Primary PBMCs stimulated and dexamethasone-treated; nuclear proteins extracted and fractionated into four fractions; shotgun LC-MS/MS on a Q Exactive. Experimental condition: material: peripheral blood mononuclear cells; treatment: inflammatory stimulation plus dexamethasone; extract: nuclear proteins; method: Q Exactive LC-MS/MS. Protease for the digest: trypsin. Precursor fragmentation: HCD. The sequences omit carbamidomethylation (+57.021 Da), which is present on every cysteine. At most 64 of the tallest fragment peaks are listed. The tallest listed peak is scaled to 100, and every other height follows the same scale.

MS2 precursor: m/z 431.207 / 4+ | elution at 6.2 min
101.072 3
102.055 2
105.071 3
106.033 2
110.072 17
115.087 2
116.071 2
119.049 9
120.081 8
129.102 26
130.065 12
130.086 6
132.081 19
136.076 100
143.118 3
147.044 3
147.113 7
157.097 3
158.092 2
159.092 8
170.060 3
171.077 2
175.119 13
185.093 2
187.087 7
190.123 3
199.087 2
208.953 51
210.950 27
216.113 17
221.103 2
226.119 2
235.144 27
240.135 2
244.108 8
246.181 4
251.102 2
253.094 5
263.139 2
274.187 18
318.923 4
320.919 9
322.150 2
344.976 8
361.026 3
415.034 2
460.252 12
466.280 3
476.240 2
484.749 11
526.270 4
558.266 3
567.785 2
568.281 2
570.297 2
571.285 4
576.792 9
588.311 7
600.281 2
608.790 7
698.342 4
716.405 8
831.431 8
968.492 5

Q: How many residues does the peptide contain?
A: Length: 14 residues.

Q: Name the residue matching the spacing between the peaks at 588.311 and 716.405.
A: The distance between the peaks is 128.094, which fits the residue mass of lysine (K), 128.095.

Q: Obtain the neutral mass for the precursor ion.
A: 1720.799 Da, which is the difference m/z − 1.00728 multiplied by 4.

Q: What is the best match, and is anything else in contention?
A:
* YVGWTM(+15.99)HDKQGEVR - very strong

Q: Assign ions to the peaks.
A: imm Y = 136.08 | a2 = 235.14 | int. VG-CO = 129.10 | y2 = 274.19 | imm H = 110.07 | int. GW-CO = 216.11 | y1 = 175.12 | y4 = 460.25 | y8++ = 484.75 | y10-CH4SO++ = 576.79 | y7 = 831.43 | imm W = 159.09 | int. GW = 244.11 | y6 = 716.41 | y5 = 588.31 | y10++ = 608.79 | y8 = 968.49 | int. HD = 253.09 | y9-CH4SO++ = 526.27 | y5-NH3 = 571.29 | y9++ = 558.27 | int. VG = 157.10 | imm Q = 101.07 | imm E = 102.06 | y10-NH3++ = 600.28 | b2 = 263.14 | y5-H2O = 570.30 | y1-NH3 = 158.09 | y8-NH3++ = 476.24